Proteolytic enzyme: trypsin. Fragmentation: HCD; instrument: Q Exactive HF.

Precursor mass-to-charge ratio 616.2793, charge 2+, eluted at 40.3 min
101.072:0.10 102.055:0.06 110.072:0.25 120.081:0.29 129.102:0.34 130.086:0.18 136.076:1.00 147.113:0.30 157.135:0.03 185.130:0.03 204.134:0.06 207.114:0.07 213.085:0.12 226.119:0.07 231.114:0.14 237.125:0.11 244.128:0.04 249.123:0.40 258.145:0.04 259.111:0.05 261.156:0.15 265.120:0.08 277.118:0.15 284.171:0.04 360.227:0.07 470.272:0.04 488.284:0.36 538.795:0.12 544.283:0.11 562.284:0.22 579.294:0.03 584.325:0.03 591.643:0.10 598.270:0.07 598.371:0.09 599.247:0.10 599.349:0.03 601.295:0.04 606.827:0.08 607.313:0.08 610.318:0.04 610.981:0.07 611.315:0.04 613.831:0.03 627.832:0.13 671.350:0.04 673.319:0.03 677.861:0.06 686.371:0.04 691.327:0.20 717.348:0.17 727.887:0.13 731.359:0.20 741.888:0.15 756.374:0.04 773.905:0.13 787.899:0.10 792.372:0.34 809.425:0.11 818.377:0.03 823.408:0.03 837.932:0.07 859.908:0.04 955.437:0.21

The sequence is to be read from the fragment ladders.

The 2+ precursor ion, m/z 616.2793, has neutral mass 1230.544 Da.

y series (read from the C-terminus; start 19.018, water plus a proton):
y1 147.113: +128.095 = K
y2 261.156: +114.043 = N
y3 360.227: +99.071 = V
y5 562.284: +202.057 = tentatively D + S, order unknown
y6 691.327: +129.043 = E
y7 792.372: +101.045 = T
y8 955.437: +163.065 = Y
Delta (MH+ - last y): 276.11 = tentatively E + F, order unknown

The steps fix <276.11>YTE<202.057>VNK, where a mass stands for residues that they leave open.

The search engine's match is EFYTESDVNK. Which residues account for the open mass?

276.11 Da is EF, whose residues add up to 276.111.
202.057 Da is SD, whose residues add up to 202.059.
Whole peptide: calculated 1230.540 Da, measured 1230.544.

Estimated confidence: secure, 99%
Fragment matches: 147.113 y1, 261.156 y2, 360.227 y3, 562.284 y5, 691.327 y6, 792.372 y7, 955.437 y8, 277.118 b2, 129.102 y1-18, 130.086 y1-17, 244.128 y2-17, 673.319 y6-18, 259.111 b2-18, 102.055 a1, 249.123 a2, 237.125 int(YT-28), 265.120 int(YT), 120.081 imm. F, 136.076 imm. Y